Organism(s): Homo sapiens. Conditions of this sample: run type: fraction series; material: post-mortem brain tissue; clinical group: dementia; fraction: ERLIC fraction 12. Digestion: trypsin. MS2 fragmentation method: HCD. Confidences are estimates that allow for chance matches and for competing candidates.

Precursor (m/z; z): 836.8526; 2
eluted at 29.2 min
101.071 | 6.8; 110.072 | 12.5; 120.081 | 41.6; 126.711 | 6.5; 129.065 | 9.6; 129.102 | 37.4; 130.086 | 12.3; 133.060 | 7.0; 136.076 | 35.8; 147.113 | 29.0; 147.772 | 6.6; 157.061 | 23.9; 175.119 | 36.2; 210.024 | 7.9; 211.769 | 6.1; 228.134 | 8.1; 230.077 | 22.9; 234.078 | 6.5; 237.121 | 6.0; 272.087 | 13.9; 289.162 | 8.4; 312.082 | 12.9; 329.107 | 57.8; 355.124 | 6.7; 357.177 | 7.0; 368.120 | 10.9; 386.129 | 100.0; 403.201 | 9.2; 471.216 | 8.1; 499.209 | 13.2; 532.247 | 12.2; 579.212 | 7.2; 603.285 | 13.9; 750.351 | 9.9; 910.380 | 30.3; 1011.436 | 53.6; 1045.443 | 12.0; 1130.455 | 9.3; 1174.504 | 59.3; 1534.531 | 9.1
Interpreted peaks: 120.08 is immonium F | 129.07 is a1 | 136.08 is immonium Y | 157.06 is b1 | 175.12 is y1 | 228.13 is int GGI | 230.08 is int DGG | 272.09 is b2 | 289.16 is y2 | 312.08 is b3-17 | 329.11 is b3 | 368.12 is b4-18 | 386.13 is b4 | 403.20 is y3 | 471.22 is a5 | 499.21 is b5 | 532.25 is y4 | 603.29 is y5 | 750.35 is y6 | 910.38 is y7 | 1011.44 is y8 | 1174.50 is y9
Likeliest peptide: [Acetyl]-NDGGIYTC[Carbamidomethyl]FAENNR
Match confidence: 99%
Calculated monoisotopic mass: 1671.6947 Da
Precursor mass error: -2.4 ppm
Organism: Homo sapiens
Measured neutral mass: 1671.691 Da